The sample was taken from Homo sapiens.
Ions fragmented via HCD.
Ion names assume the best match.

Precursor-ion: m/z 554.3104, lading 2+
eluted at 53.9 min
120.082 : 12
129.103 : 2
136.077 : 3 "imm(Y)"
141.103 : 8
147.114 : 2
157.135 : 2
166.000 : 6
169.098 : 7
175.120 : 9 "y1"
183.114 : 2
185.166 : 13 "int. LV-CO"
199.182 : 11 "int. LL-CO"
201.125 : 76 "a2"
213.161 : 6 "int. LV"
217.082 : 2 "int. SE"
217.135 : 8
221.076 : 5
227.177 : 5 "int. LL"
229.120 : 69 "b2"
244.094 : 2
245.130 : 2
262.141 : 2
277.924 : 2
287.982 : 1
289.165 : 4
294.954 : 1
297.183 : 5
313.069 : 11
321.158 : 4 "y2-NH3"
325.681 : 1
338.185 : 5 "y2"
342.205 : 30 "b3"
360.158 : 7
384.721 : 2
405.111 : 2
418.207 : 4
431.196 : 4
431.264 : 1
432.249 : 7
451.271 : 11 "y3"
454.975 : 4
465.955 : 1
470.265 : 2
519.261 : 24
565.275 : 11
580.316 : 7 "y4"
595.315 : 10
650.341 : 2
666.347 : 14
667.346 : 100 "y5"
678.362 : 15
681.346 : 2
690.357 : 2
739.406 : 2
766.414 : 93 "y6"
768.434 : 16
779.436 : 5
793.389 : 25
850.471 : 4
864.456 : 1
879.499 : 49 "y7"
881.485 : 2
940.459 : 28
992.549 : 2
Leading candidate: DLLVSELYR (99%)
PTMs: none; Calculated monoisotopic mass: 1106.5972 Da; Mass error: +8.2 ppm; Share of listed intensity explained: 63%; Protein match: SH3KBP1-binding protein 1 (SHKBP1, Q8TBC3); Measured neutral mass: 1106.606 Da